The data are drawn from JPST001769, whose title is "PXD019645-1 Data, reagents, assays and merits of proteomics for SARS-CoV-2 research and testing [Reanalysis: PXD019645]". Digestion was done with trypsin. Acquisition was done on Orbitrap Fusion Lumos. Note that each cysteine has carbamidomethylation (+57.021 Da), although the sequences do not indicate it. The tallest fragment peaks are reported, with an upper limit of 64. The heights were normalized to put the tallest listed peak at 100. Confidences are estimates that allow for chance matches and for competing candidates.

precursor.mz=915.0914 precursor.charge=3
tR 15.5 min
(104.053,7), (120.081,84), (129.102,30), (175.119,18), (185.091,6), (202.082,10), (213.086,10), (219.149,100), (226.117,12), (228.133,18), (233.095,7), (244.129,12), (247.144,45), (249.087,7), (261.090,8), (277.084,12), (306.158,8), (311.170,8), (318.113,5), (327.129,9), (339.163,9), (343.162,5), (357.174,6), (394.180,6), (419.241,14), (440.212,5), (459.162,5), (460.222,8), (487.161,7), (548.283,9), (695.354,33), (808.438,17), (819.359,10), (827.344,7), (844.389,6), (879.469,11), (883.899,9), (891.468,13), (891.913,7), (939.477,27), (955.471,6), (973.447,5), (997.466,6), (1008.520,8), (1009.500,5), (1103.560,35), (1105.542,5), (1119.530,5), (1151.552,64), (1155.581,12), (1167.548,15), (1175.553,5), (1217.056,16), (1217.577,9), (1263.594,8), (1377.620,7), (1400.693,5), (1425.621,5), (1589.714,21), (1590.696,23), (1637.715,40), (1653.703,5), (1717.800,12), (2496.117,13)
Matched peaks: 175.119 = y1 +R | 306.158 = y2 +M | 419.241 = y3 +L | 548.283 = y4 +E | 695.354 = y5 +F | 808.438 = y6 +L | 939.477 = y7 +M | 1151.552 = y9 +PD | 1425.621 = y11 +NC | 1637.715 = y13 +PD | 819.359 = y13^2 | 997.466 = y16^2 +LDK | 1175.553 = y20^2 | 247.144 = b2 +FV | 394.180 = b3 +M(+15.99) | 219.149 = a2 | 185.091 = int PD-CO | 213.086 = int PD | 228.133 = int GGL | 244.129 = int DK | 277.084 = int M(+15.99)E | 327.129 = int PDN | 357.174 = int EGGL | 487.161 = int PDNC | 104.053 = imm(M) | 120.081 = imm(F)
Proposed sequence: FVM(+15.99)EGGLLDKPDNCPDMLFELMR
How sure: very strong
Precursor error: -0.1 ppm
Bonds covered: 13 of 22
Stretches of unproven order: F1-V2, E4-L7, L8-K10, P11-D12, N13-C14, P15-D16